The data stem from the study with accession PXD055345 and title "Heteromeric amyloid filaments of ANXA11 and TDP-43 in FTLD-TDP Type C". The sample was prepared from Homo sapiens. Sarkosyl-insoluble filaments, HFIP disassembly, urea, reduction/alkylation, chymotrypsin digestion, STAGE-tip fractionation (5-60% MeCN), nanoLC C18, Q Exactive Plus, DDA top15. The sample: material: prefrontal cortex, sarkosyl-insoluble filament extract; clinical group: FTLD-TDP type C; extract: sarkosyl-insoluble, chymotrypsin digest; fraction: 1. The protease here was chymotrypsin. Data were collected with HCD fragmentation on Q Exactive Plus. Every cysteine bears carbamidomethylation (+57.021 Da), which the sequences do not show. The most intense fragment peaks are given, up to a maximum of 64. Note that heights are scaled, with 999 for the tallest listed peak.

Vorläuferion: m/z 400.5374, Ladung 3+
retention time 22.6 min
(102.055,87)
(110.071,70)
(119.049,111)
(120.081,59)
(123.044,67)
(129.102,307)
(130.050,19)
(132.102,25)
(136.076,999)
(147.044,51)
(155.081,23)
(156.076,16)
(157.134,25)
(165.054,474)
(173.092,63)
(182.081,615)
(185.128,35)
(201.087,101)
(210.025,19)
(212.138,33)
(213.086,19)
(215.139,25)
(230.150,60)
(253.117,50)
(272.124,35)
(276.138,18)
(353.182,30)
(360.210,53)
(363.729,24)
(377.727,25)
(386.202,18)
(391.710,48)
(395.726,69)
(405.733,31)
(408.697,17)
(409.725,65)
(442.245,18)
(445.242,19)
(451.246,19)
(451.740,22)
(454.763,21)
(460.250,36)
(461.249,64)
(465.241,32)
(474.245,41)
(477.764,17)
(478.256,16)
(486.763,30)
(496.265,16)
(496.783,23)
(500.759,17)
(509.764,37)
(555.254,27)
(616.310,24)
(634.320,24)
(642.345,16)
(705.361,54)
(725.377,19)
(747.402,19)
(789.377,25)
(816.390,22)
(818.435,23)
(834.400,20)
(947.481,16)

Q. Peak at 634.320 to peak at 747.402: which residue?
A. Gap: 113.082 | Match: leucine or isoleucine (L/I) | Residue mass: 113.084

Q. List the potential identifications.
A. TKM[Oxidation]KEIAEAY
Certainty: 98%
Close rivals: n/a

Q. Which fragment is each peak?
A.
imm E: 102.055
imm Y: 136.076
internal-IA-28: 157.134
internal-AE-28: 173.092
y1: 182.081
internal-IA: 185.128
internal-AE: 201.087
b2-18: 212.138
b2: 230.150
y2: 253.117
internal-AEA: 272.124
internal-KM[Oxidation]: 276.138
b7^2: 409.725
b8-18^2: 465.241
b8^2: 474.245
b9-18^2: 500.759
b9^2: 509.764
b5-18: 616.310
b5: 634.320
b6: 747.402
b7: 818.435
b8: 947.481

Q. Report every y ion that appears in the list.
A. y1 and y2.

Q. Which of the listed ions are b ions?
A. b2, b5, b6, b7, b8 and b9.

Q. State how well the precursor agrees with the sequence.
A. With a calculated m/z of 400.5374, the error comes to 0.0 ppm.

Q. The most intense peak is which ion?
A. That peak, m/z 136.076, is imm Y: the immonium ion of tyrosine.